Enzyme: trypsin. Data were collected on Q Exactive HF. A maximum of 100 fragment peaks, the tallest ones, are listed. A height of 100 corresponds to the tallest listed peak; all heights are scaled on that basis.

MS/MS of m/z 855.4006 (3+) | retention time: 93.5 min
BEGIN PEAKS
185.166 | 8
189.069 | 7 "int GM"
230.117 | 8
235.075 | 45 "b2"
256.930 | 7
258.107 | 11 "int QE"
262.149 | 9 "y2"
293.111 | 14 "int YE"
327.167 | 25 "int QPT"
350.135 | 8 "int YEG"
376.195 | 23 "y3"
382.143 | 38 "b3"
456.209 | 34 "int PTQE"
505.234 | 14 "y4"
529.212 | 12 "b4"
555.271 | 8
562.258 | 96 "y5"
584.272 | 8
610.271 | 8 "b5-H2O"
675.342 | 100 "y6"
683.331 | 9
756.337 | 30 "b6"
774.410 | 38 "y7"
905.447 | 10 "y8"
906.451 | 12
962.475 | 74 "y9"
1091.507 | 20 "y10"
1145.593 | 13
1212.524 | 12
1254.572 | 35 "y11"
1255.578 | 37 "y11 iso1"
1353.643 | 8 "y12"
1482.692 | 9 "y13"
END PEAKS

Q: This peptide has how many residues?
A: Number of residues: 22.

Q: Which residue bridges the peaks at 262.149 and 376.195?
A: Observed difference: 114.046. Matching residue: asparagine (N). Residue mass: 114.043.

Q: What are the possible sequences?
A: M(+15.99)SFFVQPTQEVYEGMVIGENSR, very high

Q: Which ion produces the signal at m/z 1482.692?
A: The signal at m/z 1482.692 is annotated y13: the last 13 residues (EVYEGMVIGENSR), charge 1+.

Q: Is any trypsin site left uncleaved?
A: There are none.